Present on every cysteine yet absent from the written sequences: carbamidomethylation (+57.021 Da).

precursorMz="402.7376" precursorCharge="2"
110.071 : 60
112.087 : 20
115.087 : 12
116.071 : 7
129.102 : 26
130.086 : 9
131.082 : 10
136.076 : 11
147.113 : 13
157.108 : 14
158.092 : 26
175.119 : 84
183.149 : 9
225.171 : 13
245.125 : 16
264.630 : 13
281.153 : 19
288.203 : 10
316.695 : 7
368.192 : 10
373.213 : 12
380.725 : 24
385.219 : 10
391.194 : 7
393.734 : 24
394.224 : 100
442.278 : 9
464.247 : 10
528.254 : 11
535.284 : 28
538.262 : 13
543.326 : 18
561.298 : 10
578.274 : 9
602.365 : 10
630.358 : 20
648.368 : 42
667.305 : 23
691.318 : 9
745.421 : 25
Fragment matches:
mz,ion
175.12,y1
535.28,y5
648.37,y6
543.33,b5
630.36,b6
157.11,y1-H2O
158.09,y1-NH3
245.13,y2-NH3
602.37,a6
393.73,p-H2O 2+
394.22,p-NH3 2+
112.09,imm R-NH3
Candidate peptides:
* RLTTASR - tentative, 50%
* RITTASR - tentative, 50%
Measured neutral mass: 803.461 Da

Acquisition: Digestion of the proteins employed trypsin. The mass spectrometer used was Orbitrap Exploris 480, with HCD as the fragmentation method.